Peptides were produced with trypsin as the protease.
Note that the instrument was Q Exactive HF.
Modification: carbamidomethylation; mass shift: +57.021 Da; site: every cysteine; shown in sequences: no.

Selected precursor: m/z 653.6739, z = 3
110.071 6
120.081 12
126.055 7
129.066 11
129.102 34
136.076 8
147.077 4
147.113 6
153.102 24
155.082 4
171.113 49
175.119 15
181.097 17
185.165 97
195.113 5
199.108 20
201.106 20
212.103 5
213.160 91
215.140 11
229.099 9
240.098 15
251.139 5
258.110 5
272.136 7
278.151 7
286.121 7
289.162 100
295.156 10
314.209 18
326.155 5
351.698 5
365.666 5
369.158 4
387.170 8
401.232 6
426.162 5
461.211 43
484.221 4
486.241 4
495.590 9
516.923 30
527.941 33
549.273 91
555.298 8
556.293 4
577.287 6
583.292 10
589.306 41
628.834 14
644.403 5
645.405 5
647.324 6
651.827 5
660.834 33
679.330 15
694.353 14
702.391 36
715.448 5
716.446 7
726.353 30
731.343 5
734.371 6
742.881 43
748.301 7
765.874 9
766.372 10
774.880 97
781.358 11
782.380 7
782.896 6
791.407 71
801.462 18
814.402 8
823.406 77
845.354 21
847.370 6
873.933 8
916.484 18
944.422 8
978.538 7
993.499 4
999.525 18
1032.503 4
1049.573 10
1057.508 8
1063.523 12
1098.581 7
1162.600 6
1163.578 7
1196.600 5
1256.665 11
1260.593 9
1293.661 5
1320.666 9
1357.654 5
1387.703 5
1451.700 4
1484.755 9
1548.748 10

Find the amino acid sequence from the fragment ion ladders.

With m/z 653.6739 and charge 3+, the precursor has a neutral mass of 1958.000 Da.

y ions read from the C-terminal end; the starting point is water plus a proton (19.018):
y1 175.119: +156.101 = R
y2 289.162: +114.043 = N
y4 461.211: +172.049 = a mass that would fit D + G
y5 589.306: +128.095 = K
y6 702.391: +113.085 = L/I
y7 801.462: +99.071 = V
y8 916.484: +115.022 = D
y9 1063.523: +147.039 = M(+15.99)
y10 1162.600: +99.077 = V
y12 1320.666: +158.066 = a mass that would fit A + S, or G + T
y13 1451.700: +131.034 = M
y14 1548.748: +97.048 = P
The last y ion falls 410.26 short of MH+, which corresponds to a gap that this step does not resolve

The b ladder begins at 1.007 (a proton) and is read from the N-terminus:
b2 213.160: +212.153 = a mass that would fit L/I + V
b3 314.209: +101.049 = T

b 314.209 plus y 1548.748 differs from the neutral mass plus two protons by 97.06 = P

The steps fix [212.153 Da]TPPM[158.066 Da]VM(+15.99)DVLK[172.049 Da]NR, where a mass stands for residues that they leave open. Any L could be I.

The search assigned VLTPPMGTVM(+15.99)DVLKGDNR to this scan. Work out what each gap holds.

- VL: calculated 212.152, observed 212.153
- GT: calculated 158.069, observed 158.066
- GD: calculated 172.048, observed 172.049
Calculated mass 1957.997 Da; observed 1958.000 Da.

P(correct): 99%
What each peak is: y2 (289.16), a2 (185.17), y14^2+ (774.88), b2 (213.16), y15^3+ (549.27), y15^2+ (823.41), y15-64^2+ (791.41), int(TP-28) (171.11), y14-64^2+ (742.88), y4 (461.21), y5 (589.31), y6 (702.39), y12^2+ (660.83), y13^2+ (726.35), int(TP) (199.11), int(PM-28) (201.11), y8 (916.48), y7 (801.46), y9-64 (999.53), b3 (314.21), int(TP-18) (181.10), y1 (175.12), y13-64^2+ (694.35), y12-64^2+ (628.83), y9 (1063.52), int(LT) (215.14), y12-64 (1256.67), y14 (1548.75), int(PPMGTV) (583.29), y14-17^2+ (766.37), y5^2+ (295.16), y14-18^2+ (765.87), y12 (1320.67), int(PM) (229.10), y14-64 (1484.76), y15-18^2+ (814.40), int(PMGT) (387.17), y16^2+ (873.93), y2-17 (272.14), int(PMG) (286.12), y7^2+ (401.23), y10 (1162.60), int(PP) (195.11), y12-18^2+ (651.83), int(PPM) (326.16), y6^2+ (351.70), y13-64 (1387.70), int(PMGTV) (486.24), int(PPMGT) (484.22), y13 (1451.70)